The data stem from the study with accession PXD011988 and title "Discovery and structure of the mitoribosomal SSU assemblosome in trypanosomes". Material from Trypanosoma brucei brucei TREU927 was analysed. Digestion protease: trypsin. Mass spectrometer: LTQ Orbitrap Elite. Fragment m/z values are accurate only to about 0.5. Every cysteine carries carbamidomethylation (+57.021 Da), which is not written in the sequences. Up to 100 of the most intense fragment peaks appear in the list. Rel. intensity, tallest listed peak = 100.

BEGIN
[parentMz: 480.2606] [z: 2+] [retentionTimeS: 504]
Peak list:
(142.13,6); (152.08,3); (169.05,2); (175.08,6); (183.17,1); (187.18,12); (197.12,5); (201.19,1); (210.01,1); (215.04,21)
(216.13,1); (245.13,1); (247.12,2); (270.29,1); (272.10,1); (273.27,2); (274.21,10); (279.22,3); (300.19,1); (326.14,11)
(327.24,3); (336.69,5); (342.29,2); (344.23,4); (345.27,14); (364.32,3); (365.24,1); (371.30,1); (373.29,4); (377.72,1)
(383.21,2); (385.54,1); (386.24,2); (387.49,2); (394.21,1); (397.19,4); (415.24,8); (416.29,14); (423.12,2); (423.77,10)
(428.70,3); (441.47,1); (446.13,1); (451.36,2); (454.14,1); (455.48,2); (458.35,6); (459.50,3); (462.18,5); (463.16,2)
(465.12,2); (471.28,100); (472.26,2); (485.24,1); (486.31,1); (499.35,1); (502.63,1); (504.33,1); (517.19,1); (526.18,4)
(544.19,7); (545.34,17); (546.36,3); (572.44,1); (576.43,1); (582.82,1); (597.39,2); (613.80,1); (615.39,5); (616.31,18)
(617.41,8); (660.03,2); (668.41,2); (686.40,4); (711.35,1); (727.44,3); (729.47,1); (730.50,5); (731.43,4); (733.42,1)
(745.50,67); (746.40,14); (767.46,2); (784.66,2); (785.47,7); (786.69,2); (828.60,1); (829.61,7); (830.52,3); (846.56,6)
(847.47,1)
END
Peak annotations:
  175.08 y1+ +R
  274.21 y2+ +V
  345.27 y3+ +A
  416.29 y4+ +A
  545.34 y5+ +E
  616.31 y6+ +A
  745.50 y7+ +E
  846.56 y8+ +T
  423.77 y8++
  215.04 b2+ +LT
  344.23 b3+ +E
  415.24 b4+ +A
  544.19 b5+ +E
  615.39 b6+ +A
  686.40 b7+ +A
  785.47 b8+ +V
  727.44 y7-H2O+
  197.12 b2-H2O+
  326.14 b3-H2O+
  397.19 b4-H2O+
  668.41 b7-H2O+
  187.18 a2+
  471.28 precursor-H2O++
  546.36 y5+ isotope
  617.41 y6+ isotope
  746.40 y7+ isotope
  847.47 y8+ isotope
Plausible peptides: {"LTEAEAAVR": "99%"}
Modifications: none
Chemical formula: C40H70N12O15
Intensity explained: 74%
Bond coverage: 8 of 8
Taxon: Trypanosoma brucei
Observed mass: 958.507 Da
Order taken from the database: none